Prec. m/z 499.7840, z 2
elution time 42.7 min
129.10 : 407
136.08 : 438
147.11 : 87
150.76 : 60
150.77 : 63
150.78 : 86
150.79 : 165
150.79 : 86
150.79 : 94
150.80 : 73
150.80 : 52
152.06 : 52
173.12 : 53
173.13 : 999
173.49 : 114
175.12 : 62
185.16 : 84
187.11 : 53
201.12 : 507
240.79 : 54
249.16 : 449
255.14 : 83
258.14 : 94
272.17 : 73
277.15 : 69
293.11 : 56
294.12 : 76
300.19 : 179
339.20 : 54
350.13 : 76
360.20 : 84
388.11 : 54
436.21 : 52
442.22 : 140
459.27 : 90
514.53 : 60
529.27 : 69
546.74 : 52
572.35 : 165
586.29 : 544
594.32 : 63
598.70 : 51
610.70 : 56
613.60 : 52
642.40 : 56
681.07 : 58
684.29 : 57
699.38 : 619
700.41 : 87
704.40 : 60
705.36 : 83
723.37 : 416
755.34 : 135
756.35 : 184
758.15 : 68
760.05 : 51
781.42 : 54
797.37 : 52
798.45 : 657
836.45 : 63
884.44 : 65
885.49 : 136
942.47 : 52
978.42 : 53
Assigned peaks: 175.12: y1 +R, 272.17: y2 +P, 529.27: y4 +EQ, 586.29: y5 +G, 699.38: y6 +L, 798.45: y7 +V, 201.12: b2 +TV, 300.19: b3 +V, 255.14: y2-NH3, 781.42: y7-NH3, 173.13: a2
Peptide candidates:
1) TVVLGEQPR: very strong
Modified residues: none; Elemental formula: C43H75N13O14; Theoretical neutral mass: 997.5556 Da; Bonds covered: 6 of 8; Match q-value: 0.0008; Protein match: DNA damage-binding protein 1 (CHLRE_10g432000v5, A0A2K3D9X5); Location: 810-818; Organism: Chlamydomonas reinhardtii; Order taken from the database: T1-V2, E6-Q7

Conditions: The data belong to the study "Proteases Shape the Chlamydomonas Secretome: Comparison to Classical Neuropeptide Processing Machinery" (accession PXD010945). Sample species: Chlamydomonas reinhardtii. The sample: material: soluble secretome of mating gametes; extract: SDS-PAGE gel slice, tryptic digest. Peptides were generated by digestion with trypsin. MS instrument: Orbitrap Fusion.